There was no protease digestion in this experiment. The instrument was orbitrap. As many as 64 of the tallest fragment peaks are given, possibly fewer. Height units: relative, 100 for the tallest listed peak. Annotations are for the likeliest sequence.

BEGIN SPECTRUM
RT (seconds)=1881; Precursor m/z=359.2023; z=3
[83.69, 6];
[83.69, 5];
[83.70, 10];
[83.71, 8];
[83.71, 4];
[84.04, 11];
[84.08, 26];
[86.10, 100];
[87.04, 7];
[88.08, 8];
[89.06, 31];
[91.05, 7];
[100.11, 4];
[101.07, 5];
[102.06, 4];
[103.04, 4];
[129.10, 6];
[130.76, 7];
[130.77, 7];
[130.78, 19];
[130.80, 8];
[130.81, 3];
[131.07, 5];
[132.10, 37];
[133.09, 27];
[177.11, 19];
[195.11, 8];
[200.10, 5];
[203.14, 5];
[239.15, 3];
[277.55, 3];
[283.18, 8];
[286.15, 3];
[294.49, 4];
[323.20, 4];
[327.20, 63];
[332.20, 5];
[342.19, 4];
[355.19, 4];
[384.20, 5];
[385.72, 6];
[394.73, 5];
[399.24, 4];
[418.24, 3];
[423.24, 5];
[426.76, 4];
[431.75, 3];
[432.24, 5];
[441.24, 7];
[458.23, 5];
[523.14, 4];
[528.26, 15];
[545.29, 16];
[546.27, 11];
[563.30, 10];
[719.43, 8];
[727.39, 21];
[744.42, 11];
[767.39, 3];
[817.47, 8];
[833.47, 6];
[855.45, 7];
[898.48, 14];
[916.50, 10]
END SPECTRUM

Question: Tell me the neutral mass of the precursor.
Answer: With 1.00728 as the proton mass, (m/z − 1.00728) × 3 = 1074.585 Da.

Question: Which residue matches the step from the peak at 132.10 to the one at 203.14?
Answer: Between the peaks lies a gap of 71.04, matching alanine (A), for which the residue mass is 71.04.

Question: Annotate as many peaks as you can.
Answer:
| m/z | ion |
|---|---|
| 132.10 | y1 +L |
| 203.14 | y2 +A |
| 286.15 | b2 +ER |
| 399.24 | b3 +I |
| 546.27 | b4 +M(+15.99) |
| 528.26 | b4-H2O |
| 727.39 | b6-H2O |
| 855.45 | b7-H2O |
| 102.06 | a1 |
| 84.04 | immonium E-H2O |
| 84.08 | immonium K-NH3 |
| 86.10 | immonium L/I |
| 101.07 | immonium Q |

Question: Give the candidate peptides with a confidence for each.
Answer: ERIM(+15.99)KAQAL (confidence 99%)

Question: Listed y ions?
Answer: y1 and y2.

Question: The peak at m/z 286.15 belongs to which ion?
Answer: m/z 286.15 is identified as b2, representing the first 2 residues (ER), charge 1+.